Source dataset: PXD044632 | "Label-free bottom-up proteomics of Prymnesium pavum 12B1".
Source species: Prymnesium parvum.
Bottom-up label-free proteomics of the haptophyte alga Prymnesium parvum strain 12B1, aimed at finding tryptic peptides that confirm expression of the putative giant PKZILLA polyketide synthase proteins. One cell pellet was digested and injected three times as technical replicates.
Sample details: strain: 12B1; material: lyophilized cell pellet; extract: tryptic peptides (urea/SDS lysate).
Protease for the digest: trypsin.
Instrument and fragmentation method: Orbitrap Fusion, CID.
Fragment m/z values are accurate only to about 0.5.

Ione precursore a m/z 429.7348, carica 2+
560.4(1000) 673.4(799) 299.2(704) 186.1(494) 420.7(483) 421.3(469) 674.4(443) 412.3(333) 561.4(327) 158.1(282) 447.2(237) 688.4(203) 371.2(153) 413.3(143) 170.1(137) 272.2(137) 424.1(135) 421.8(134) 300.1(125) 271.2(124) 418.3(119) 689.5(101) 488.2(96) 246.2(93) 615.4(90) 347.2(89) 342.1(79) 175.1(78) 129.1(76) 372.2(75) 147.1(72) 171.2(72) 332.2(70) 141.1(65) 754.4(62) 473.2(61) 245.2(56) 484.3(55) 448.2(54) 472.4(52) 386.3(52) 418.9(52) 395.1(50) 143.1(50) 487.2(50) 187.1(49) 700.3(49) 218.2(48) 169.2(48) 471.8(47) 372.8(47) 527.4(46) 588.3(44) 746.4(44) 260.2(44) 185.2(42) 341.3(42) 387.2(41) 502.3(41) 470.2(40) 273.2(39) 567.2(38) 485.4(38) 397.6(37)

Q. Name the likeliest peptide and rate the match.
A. NALLDANK
Probability correct: 0.99

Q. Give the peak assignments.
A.
- y1-H2O, 129.1
- y1, 147.1
- a2, 158.1
- b2-NH3, 169.2
- b2, 186.1
- a3, 271.2
- b3, 299.2
- y3, 332.2
- y7 2+, 372.8
- b4, 412.3
- parent-H2O 2+, 420.7
- y4, 447.2
- y4 isotope, 448.2
- b5, 527.4
- y5, 560.4
- y5 isotope, 561.4
- y6, 673.4
- y6 isotope, 674.4

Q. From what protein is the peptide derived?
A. Uncharacterized protein (AB1Y20_020150, A0AB34JSS1), residues 53 to 60.

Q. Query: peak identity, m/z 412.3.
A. The peak at m/z 412.3 comes from b4, that is, the first 4 residues (NALL), charge 1+.

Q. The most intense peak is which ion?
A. At m/z 560.4 the ion is y5, which denotes the last 5 residues (LDANK), charge 1+.